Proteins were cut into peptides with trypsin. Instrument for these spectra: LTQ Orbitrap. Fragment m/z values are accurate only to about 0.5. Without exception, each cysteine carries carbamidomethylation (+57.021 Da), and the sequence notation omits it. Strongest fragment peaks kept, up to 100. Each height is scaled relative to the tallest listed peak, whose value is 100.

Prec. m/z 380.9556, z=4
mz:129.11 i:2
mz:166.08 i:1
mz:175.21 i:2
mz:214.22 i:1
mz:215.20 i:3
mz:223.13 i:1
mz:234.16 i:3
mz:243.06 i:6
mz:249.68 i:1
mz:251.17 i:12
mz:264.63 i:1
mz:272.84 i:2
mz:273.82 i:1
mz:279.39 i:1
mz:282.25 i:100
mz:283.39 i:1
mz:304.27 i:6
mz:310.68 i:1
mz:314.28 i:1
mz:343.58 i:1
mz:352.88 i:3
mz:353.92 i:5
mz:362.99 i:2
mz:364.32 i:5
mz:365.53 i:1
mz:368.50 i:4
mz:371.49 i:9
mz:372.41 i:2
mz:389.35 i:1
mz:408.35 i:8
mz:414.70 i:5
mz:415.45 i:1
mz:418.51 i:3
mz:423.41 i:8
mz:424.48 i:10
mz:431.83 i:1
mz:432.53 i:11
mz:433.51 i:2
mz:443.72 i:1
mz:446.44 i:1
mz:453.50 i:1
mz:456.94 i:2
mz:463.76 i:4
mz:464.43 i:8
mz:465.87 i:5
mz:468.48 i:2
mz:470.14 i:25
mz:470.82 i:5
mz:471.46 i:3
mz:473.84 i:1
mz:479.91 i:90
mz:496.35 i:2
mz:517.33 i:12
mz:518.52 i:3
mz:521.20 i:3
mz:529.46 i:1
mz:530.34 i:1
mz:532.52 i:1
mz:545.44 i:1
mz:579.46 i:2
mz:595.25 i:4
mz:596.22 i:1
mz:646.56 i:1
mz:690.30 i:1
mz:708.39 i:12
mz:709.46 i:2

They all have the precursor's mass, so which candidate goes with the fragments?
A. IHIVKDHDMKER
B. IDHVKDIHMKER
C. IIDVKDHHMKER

A, which is IHIVKDHDMKER.

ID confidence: almost certain, 99%
Fragment ions:
175.21  y1
251.17  b2
282.25  b7^3+ or y4^2+
304.27  y2
364.32  b3
408.35  y6^2+
424.48  y10^3+
432.53  y3
433.51  y3 isotope
465.87  y7^2+
470.14  y11^3+
479.91  b8^2+